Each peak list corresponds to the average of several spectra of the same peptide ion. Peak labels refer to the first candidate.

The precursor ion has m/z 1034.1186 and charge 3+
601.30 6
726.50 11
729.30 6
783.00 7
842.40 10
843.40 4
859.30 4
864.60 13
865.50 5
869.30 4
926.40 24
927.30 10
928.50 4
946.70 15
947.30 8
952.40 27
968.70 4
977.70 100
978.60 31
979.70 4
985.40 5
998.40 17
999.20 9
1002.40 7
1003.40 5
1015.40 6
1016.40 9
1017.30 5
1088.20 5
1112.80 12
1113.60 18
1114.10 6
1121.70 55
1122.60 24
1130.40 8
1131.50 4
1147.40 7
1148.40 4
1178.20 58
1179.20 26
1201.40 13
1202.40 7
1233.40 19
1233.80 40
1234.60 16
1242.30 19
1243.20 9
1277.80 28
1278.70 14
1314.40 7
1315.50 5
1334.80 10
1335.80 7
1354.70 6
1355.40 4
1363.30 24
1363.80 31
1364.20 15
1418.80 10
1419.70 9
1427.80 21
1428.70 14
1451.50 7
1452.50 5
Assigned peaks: 869.30 is y7, 926.40 is y8, 1201.40 is y10, 1314.40 is y11, 1451.50 is y12, 726.50 is y12^2, 783.00 is y13^2, 864.60 is y14^2, 977.70 is y16^2, 1121.70 is y18^2, 1178.20 is y19^2, 1242.30 is y20^2, 1277.80 is y21^2, 1334.80 is y22^2, 1363.30 is y23^2, 1427.80 is y24^2, 952.40 is y24^3, 859.30 is b8, 1147.40 is b10, 1088.20 is b18^2, 1418.80 is y24-H2O^2, 729.30 is b7-NH3, 842.40 is b8-NH3, 1002.40 is b9-NH3, 1130.40 is b10-NH3, 843.40 is b8-NH3 iso1, 927.30 is y8 iso1, 1003.40 is b9-NH3 iso1, 1131.50 is b10-NH3 iso1, 1148.40 is b10 iso1, 1202.40 is y10 iso1, 1315.50 is y11 iso1, 1452.50 is y12 iso1
Best hit: FVEGNAQLC(cam)QPEYIHIC(cam)DGSEEEYGR
Confidence: confident
PTMs: carbamidomethylation on C9 and carbamidomethylation on C17; Elemental formula: C132H194N36O47S2; Share of listed intensity explained: 57%; Cleavages seen: 15 of 25; Protein: Phosphoenolpyruvate carboxykinase, cytosolic [GTP] (Pck1, P07379); Position in protein: 30-55; Organism: Rattus norvegicus; Residues the ladder does not order: F1-V2, C9-Q10, P11-E12, C17-D18, S20-R26

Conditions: The analysed material came from Rattus norvegicus. Fragmentation method: CID. Fragment masses are of low resolution, good to about 0.5 m/z.